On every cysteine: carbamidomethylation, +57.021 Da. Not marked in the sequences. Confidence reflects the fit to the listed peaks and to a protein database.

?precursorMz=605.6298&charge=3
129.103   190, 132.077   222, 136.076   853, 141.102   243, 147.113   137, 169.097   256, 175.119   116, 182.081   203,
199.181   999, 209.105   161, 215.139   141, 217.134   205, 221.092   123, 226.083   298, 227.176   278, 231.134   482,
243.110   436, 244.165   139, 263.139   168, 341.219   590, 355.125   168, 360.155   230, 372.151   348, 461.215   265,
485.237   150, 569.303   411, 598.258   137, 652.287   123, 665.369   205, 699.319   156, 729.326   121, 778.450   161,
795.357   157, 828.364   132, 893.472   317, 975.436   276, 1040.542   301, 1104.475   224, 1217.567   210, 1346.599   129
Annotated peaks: 182.081 -> y1; 461.215 -> y4; 699.319 -> y6; 828.364 -> y7; 975.436 -> y8; 1104.475 -> y9; 1217.567 -> y10; 1346.599 -> y11; 227.176 -> b2; 341.219 -> b3; 729.326 -> y12-NH3++; 199.181 -> a2; 209.105 -> internal HA; 243.110 -> internal NQ; 372.151 -> internal NQE; 485.237 -> internal LNQE; 136.076 -> imm. Y
Interpretation: LLNQELEFETHHAAY (prob. 0.99)
Modifications: none; Formula: C82H119N21O26; Precursor error: +2.2 ppm; Cleavages seen: 10 of 14; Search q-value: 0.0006; Precursor neutral mass: 1813.868 Da; Cleavage: one end was not made by the enzyme; Residues whose order the peaks leave open: T10-H11, H12-A14

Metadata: Proteins were proteolysed with trypsin. Fragmented by HCD.